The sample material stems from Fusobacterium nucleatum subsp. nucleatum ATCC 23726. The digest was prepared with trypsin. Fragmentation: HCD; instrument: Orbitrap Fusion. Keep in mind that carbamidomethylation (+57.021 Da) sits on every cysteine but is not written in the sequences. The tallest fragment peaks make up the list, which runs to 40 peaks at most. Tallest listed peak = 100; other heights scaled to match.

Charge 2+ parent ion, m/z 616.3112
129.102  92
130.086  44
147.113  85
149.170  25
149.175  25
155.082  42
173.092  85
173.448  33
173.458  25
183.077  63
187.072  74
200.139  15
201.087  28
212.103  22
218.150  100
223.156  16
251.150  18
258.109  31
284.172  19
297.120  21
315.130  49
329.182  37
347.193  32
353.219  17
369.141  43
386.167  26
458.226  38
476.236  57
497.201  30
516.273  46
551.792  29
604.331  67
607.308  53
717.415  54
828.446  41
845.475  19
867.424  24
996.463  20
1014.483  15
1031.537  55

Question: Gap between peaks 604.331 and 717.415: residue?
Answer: Gap 113.084: leucine or isoleucine (L/I), residue mass 113.084.

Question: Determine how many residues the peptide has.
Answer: Residue count: 11.

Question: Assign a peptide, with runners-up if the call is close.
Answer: EAGEQLKEEAK, probability 99%

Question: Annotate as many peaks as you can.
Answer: 218.150 is y(2), 129.102 is y(1)-H2O, 173.092 is a(2), 147.113 is y(1), 187.072 is int(GE), 604.331 is y(5), 183.077 is b(2)-H2O, 476.236 is y(4), 1031.537 is y(9), 717.415 is y(6), 607.308 is parent-H2O^2, 315.130 is int(GEQ), 516.273 is y(9)^2, 130.086 is y(1)-NH3, 369.141 is b(4)-H2O, 828.446 is y(7)-NH3, 458.226 is y(4)-H2O, 329.182 is y(3)-H2O, 347.193 is y(3), 258.109 is b(3), 497.201 is b(5)-H2O, 551.792 is y(10)^2, 201.087 is b(2), 386.167 is int(AGEQ), 867.424 is b(8)-H2O, 297.120 is int(GEQ-H2O), 996.463 is b(9)-H2O, 845.475 is y(7), 200.139 is y(2)-H2O, 1014.483 is b(9)

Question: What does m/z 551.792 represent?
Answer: The ion y(10)^2 gives the peak at m/z 551.792; it corresponds to the last 10 residues (AGEQLKEEAK), charge 2+.